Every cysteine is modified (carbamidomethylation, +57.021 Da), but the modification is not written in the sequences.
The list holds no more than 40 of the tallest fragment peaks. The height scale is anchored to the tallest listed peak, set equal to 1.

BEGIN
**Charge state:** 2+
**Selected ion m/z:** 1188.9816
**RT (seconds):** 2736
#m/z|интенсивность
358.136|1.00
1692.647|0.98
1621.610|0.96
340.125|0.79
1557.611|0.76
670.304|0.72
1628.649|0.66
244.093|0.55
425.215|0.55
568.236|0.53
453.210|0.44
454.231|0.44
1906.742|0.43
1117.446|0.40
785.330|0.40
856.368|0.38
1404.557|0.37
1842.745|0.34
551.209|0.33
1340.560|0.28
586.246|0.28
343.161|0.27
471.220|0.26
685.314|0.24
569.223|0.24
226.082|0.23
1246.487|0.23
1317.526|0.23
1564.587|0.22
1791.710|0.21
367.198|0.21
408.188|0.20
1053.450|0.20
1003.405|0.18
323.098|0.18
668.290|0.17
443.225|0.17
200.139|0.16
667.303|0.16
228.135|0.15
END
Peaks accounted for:
m/z 367.198: y3 +GYK
m/z 454.231: y4 +S
m/z 670.304: y6 +SE
m/z 785.330: y7 +D
m/z 856.368: y8 +A
m/z 1003.405: y9 +M[Oxidation]
m/z 1117.446: y10 +N
m/z 1246.487: y11 +E
m/z 1317.526: y12 +A
m/z 1404.557: y13 +S
m/z 1564.587: y14 +C
m/z 1621.610: y15 +G
m/z 1692.647: y16 +A
m/z 1791.710: y17 +V
m/z 1906.742: y18 +D
m/z 244.093: b2 +EN
m/z 358.136: b3 +N
m/z 471.220: b4 +I
m/z 586.246: b5 +D
m/z 685.314: b6 +V
m/z 1053.450: y10-CH4SO
m/z 1340.560: y13-CH4SO
m/z 1557.611: y15-CH4SO
m/z 1628.649: y16-CH4SO
m/z 1842.745: y18-CH4SO
m/z 226.082: b2-H2O
m/z 340.125: b3-H2O
m/z 453.210: b4-H2O
m/z 568.236: b5-H2O
m/z 569.223: b5-NH3
m/z 667.303: b6-H2O
m/z 668.290: b6-NH3
m/z 443.225: a4
m/z 200.139: int(NI-CO)
m/z 228.135: int(NI)
m/z 343.161: int(NID)
Best candidate: ENNIDVAGCSAENM[Oxidation]ADSESGYK - 0.99
Elemental formula: C93H145N27O42S2; Mass error: +0.2 ppm; Matched intensity: 92%; Bonds covered: 17 of 21; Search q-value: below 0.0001; From protein: Actinin-like protein, putative (EHI_155290, C4LW82); Taxon: Entamoeba histolytica; Measured neutral mass: 2375.949 Da; Order not fixed by the main ion series: E1-N2, S17-E18, G20-K22

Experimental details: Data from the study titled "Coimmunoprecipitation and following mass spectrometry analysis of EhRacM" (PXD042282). The sample was prepared from Entamoeba histolytica HM-1:IMSS. Recorded for this sample: strain: HM-1:IMSS; material: trophozoites; genotype: empty vector (pEhEx-HA mock); treatment: DSP crosslinking; medium: BIS medium; extract: anti-HA co-immunoprecipitation eluate. The proteins had been digested by trypsin. Instrument: Orbitrap Fusion Lumos.